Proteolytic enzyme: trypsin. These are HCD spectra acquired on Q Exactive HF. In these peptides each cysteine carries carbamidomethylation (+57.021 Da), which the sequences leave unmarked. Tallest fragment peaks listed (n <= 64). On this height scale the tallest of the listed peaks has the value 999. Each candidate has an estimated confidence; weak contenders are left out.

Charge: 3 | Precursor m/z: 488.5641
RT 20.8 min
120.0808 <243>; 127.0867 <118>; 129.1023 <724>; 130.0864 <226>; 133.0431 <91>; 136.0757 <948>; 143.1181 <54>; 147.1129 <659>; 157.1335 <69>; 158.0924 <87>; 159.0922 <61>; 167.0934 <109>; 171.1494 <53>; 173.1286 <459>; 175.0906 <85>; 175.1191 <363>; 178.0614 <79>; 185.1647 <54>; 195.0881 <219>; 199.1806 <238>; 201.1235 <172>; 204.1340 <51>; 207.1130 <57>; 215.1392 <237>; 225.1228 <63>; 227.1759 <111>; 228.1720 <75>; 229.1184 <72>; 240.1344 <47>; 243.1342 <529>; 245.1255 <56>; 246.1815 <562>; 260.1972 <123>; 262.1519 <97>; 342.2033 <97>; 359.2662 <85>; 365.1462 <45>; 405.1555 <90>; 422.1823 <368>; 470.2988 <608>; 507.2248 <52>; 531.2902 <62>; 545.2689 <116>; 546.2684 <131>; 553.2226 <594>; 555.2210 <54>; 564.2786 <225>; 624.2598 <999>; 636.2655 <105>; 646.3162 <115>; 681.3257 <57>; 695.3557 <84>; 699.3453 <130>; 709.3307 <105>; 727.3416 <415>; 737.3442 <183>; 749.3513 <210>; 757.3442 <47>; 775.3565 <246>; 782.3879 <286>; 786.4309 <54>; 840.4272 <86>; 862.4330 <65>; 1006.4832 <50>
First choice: KAYGGSYLAMCSR (almost certain)
Mods: only the fixed ones | Formula: C62H98N18O19S2 | Theoretical neutral mass: 1462.6697 Da | Mass error: +0.5 ppm | Order not fixed by the main ion series: K1-S6
Matched peaks: imm(C(cam)) 133.0431, imm(Y) 136.0757, y1-NH3 158.0924, y1 175.1191, y2-NH3 245.1255, y2 262.1519, internal-YGGS 365.1462, y3-NH3 405.1555, y3 422.1823, b6-H2O 546.2684, y4 553.2226, b6 564.2786, y5 624.2598, a7 699.3453, b7-H2O 709.3307, b7 727.3416, y6 737.3442, b8 840.4272